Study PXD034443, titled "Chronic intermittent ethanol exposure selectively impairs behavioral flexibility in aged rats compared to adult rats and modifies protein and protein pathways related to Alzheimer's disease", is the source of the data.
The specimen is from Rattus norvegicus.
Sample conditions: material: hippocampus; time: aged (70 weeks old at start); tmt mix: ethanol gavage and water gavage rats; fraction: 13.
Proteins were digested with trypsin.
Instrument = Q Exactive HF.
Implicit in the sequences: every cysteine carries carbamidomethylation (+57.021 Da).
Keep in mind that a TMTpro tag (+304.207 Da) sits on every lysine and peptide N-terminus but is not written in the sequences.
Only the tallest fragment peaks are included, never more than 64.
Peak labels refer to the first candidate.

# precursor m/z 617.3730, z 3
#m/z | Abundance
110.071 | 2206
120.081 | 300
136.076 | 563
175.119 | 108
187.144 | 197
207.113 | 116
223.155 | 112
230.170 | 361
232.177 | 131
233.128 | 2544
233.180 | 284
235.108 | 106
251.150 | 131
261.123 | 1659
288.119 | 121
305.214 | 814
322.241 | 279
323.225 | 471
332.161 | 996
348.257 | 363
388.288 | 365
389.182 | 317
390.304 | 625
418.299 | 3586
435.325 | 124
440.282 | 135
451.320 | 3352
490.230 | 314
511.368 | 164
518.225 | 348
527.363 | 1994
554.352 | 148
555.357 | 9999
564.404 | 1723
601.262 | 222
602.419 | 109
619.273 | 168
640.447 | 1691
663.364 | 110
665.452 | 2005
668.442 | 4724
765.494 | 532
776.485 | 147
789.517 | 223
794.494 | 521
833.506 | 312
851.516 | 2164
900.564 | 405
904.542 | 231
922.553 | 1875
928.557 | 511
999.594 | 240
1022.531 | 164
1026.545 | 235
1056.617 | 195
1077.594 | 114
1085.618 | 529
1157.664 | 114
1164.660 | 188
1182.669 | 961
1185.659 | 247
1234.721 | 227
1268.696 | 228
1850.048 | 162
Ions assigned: y(1) +K 451.320 | y(2) +L 564.404 | y(3) +T 665.452 | y(4) +E 794.494 | y(5) +G 851.516 | y(6) +A 922.553 | y(7) +Y 1085.618 | y(8) +P 1182.669 | b(1) +L 418.299 | b(2) +H 555.357 | b(3) +I 668.442 | b(4) +P 765.494 | b(5) +Y 928.557 | b(6) +A 999.594 | b(7) +G 1056.617 | b(8) +E 1185.659 | y(4)-18 776.485 | y(5)-18 833.506 | y(6)-18 904.542 | y(8)-18 1164.660 | b(9)-18 1268.696 | a(1) 390.304 | a(2) 527.363 | a(3) 640.447 | a(5) 900.564 | a(8) 1157.664 | internal YA-28 207.113 | internal HI-28 223.155 | internal PY-28 233.128 | internal YA 235.108 | internal HI 251.150 | internal PY 261.123 | internal GET 288.119 | internal PYA 332.161 | internal PYAG 389.182 | internal PYAGE 518.225 | internal PYAGET 619.273 | immonium H 110.071 | immonium Y 136.076 | tag ion 305.214
ID: LHIPYAGETLK (0.99)
Formula: C74[13C]14H142N16[15N]4O22
Share of listed intensity explained: 90%
Backbone bonds with an ion: 10 of 10
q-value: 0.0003
Protein: BRISC and BRCA1-A complex member 2 (Babam2, Q6P7Q1)
Protein's organism: Rattus norvegicus
Observed mass: 1849.097 Da
Order not fixed by the main ion series: none